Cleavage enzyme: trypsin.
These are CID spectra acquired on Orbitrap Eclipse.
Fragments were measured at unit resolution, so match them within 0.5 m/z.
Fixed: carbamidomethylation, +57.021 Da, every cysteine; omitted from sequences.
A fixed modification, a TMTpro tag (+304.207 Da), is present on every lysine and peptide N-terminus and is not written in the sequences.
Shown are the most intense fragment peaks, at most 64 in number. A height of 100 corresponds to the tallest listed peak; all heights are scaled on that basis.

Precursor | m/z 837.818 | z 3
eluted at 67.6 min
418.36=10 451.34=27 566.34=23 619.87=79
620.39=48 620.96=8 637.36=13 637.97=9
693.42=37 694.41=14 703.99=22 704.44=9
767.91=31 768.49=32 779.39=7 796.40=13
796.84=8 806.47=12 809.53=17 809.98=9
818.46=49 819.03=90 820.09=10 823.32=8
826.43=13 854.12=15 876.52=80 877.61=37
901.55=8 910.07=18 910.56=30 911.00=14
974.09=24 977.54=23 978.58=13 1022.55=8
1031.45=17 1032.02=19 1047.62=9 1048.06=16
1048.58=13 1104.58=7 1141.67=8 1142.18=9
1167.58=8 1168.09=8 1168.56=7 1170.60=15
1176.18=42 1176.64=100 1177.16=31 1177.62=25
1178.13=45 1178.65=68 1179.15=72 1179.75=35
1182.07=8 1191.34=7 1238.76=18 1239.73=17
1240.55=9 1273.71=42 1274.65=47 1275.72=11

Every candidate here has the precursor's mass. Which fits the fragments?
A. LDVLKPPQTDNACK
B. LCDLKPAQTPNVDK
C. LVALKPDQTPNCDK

Answer: B

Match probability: 0.99
Peaks accounted for: 418.36 is b1, 451.34 is y1, 566.34 is y2, 619.87 is b5^2, 637.36 is y9^2, 693.42 is b3, 694.41 is b3 iso1, 703.99 is b7^2, 767.91 is b8^2, 779.39 is y4, 806.47 is b4, 809.53 is b9-H2O^2, 818.46 is b9^2, 876.52 is y5, 877.61 is y5 iso1, 910.07 is y11^2, 977.54 is y6, 978.58 is y6 iso1, 1022.55 is b13-NH3^2 or b13-H2O^2, 1031.45 is b13^2, 1048.06 is y13^2, 1176.64 is y8, 1238.76 is b5, 1239.73 is b5 iso1, 1273.71 is y9